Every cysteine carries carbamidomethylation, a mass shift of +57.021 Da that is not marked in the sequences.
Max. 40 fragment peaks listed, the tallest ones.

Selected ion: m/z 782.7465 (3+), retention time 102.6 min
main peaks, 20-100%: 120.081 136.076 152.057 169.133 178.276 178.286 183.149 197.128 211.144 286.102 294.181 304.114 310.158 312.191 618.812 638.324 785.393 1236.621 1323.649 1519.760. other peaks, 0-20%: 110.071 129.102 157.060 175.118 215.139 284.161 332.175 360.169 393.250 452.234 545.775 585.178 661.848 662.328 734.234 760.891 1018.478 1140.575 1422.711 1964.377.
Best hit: SSELPLTVPVSPK[Biotin]FSTRFQ, probability 40%
Fragment assignments: 120.081 is imm(F), 157.060 is b2-H2O, 169.133 is internal VP-CO, 183.149 is internal LP-CO, 197.128 is internal VP, 211.144 is internal LP, 215.139 is internal LT, 284.161 is internal PVS, 286.102 is b3-H2O, 294.181 is internal PLT-H2O, 304.114 is b3, 312.191 is internal PLT, 452.234 is internal PK[Biotin], 618.812 is y8++, 638.324 is y5, 662.328 is y9++, 785.393 is y6, 1236.621 is y8, 1323.649 is y9, 1422.711 is y10, 1519.760 is y11

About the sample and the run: The sample was sourced from Mus musculus. enzyme=trypsin. Which instrument and fragmentation? LTQ Orbitrap and HCD.